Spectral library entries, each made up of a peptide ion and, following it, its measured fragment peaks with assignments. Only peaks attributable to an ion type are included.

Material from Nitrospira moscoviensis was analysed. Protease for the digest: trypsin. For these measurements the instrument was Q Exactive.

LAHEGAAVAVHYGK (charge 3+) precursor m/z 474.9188
(110.071 : 685) (imm. H)
(129.102 : 1000) (y1-H2O)
(130.086 : 85) (y1-NH3)
(147.112 : 121) (y1)
(157.132 : 51) (a2)
(204.133 : 93) (y2)
(252.631 : 130) (y4++)
(308.170 : 232) (int(AVH))
(322.185 : 142) (b3)
(367.198 : 316) (y3)
(471.233 : 83) (int(AVHY))
(504.257 : 227) (y4)
(579.280 : 164) (b6)
(603.317 : 104) (y5)
(622.325 : 51) (a7)
(650.324 : 328) (b7)
(674.356 : 294) (y6)
(749.383 : 65) (b8)
Probability correct: 0.99

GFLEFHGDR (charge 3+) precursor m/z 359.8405
(84.045 : 49) (imm. E-H2O)
(86.097 : 704) (imm. L/I)
(102.055 : 47) (imm. E)
(110.071 : 186) (imm. H)
(112.088 : 42) (imm. R-NH3)
(120.080 : 1000) (imm. F)
(158.092 : 29) (y1-NH3)
(175.118 : 319) (y1)
(177.101 : 469) (a2)
(205.095 : 45) (b2)
(242.616 : 191) (y4++)
(285.132 : 46) (int(FH))
(316.149 : 66) (y5++)
(347.166 : 124) (y3)
(371.664 : 83) (y6-H2O++)
(484.220 : 71) (y4)
(631.296 : 73) (y5)
Probability correct: 0.99

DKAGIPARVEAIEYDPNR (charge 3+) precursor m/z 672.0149
(158.092 : 24) (y1-NH3)
(175.118 : 187) (y1)
(184.107 : 49) (int(PN-CO))
(212.102 : 34) (int(PN))
(226.118 : 214) (b2-H2O)
(227.101 : 31) (b2-NH3)
(244.128 : 98) (b2)
(297.155 : 71) (b3-H2O)
(315.165 : 70) (b3)
(325.197 : 20) (int(PAR))
(368.202 : 34) (y3-H2O)
(369.185 : 69) (y3-NH3)
(370.246 : 25) (int(KAGI))
(372.189 : 31) (b4)
(386.213 : 1000) (y3)
(457.276 : 45) (a5)
(485.273 : 49) (b5)
(624.348 : 18) (int(PARVEA))
(664.306 : 59) (y5)
(756.873 : 32) (y13-NH3++)
(765.387 : 286) (y13++)
(793.347 : 48) (y6)
(821.923 : 30) (y14++)
(850.437 : 223) (y15++)
(885.955 : 290) (y16++)
(1108.619 : 18) (b11)
Probability correct: 0.99